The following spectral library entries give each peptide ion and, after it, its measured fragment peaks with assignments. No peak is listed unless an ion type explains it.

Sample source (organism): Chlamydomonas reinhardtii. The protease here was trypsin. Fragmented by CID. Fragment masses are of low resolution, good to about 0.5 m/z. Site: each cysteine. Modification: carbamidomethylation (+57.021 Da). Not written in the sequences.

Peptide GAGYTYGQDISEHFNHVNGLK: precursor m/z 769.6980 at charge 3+
321.2 | 7 "a4"
432.2 | 4 "b5-H2O"
450.1 | 3 "b5"
595.2 | 7 "b6-H2O"
596.3 | 3 "b6-H2O isotope"
641.2 | 5 "y11 2+"
649.4 | 38 "y6-H2O"
698.1 | 6 "y12 2+"
708.3 | 8 "y18 3+"
721.3 | 36 "b20 3+"
727.3 | 25 "y19 3+"
755.5 | 9 "y13 2+"
819.6 | 5 "y14 2+"
848.2 | 53 "y15 2+"
929.7 | 62 "y16 2+"
980.2 | 100 "y17 2+"
1061.8 | 6 "y18 2+"
1090.3 | 15 "y19 2+"
How sure: 99%

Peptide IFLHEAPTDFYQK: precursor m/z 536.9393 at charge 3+
261.3 | 9 "b2"
356.4 | 10 "b6 2+"
438.4 | 10 "y3"
449.8 | 26 "y7 2+"
450.5 | 11 "y11 3+"
493.2 | 10 "b4-H2O"
512.8 | 8 "b9 2+"
585.4 | 17 "y4"
666.1 | 64 "y11-H2O 2+"
675.1 | 40 "y11 2+"
700.3 | 12 "y5"
711.3 | 100 "b6"
712.3 | 19 "b6 isotope"
739.6 | 31 "y12-H2O 2+"
748.6 | 19 "y12 2+"
898.4 | 10 "y7"
How sure: 99%

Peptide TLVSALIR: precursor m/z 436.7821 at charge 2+
175.3 | 3 "y1"
187.3 | 27 "a2"
215.3 | 31 "b2"
288.2 | 4 "y2"
314.3 | 14 "b3"
329.9 | 5 "y6 2+"
401.4 | 11 "y3"
402.3 | 3 "y3 isotope"
427.7 | 11 "precursor-H2O 2+"
472.4 | 9 "y4 or b5"
559.4 | 42 "y5"
560.4 | 12 "y5 isotope"
585.4 | 3 "b6"
658.4 | 100 "y6"
659.3 | 40 "y6 isotope"
How sure: 99%